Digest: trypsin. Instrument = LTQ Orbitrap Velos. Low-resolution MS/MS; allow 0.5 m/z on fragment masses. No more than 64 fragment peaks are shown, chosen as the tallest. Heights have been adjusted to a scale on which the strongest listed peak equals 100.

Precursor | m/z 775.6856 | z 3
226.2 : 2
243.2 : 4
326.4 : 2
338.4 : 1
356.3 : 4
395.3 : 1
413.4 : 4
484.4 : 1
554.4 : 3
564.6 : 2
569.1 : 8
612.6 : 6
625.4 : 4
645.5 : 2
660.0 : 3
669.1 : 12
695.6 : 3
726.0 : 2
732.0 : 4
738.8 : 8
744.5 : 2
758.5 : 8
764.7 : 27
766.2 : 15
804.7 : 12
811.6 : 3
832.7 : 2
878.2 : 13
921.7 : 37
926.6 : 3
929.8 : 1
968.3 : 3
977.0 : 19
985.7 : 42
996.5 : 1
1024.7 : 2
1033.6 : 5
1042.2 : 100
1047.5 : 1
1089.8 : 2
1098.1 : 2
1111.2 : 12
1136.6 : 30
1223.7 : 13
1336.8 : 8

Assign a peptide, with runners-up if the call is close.
NQLQSFMSFDTEDHLGAEQK, probability 0.99

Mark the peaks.
243.2 = b2+, 356.3 = b3+, 554.4 = b5-NH3+, 695.6 = y12++, 738.8 = y13++, 804.7 = y14++, 878.2 = y15++, 921.7 = y16++, 985.7 = y17++, 1042.2 = y18++